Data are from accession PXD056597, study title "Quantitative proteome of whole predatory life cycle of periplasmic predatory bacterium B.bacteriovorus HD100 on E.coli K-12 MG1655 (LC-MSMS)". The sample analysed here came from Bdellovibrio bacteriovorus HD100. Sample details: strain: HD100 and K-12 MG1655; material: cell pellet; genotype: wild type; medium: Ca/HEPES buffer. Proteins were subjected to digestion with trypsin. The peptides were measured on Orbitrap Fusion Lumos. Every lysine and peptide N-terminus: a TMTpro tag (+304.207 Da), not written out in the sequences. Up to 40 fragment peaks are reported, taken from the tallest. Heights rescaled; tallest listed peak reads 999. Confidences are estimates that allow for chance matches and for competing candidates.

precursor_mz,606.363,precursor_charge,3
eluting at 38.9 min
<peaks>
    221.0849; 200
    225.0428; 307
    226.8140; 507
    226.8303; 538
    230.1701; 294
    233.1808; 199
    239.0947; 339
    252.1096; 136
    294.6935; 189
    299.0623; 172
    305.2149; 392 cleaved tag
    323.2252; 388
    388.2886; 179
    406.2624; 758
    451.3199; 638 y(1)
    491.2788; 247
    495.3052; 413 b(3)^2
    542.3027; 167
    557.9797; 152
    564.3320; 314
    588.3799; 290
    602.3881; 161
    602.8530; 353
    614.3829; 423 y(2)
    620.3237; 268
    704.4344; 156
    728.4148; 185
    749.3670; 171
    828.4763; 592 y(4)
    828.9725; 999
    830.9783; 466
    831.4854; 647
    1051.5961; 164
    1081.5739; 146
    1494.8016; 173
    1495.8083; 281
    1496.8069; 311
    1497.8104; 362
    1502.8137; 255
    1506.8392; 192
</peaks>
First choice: KHDVDYK, probability 90%
Intensity explained: 19%
Cleavages seen: 3 of 6
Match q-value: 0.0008
From protein: SohB protein, peptidase U7 family (sohB, Q6ML34)
Residues: 205-211
Protein's organism: Bdellovibrio bacteriovorus
Neutral mass: 1816.067 Da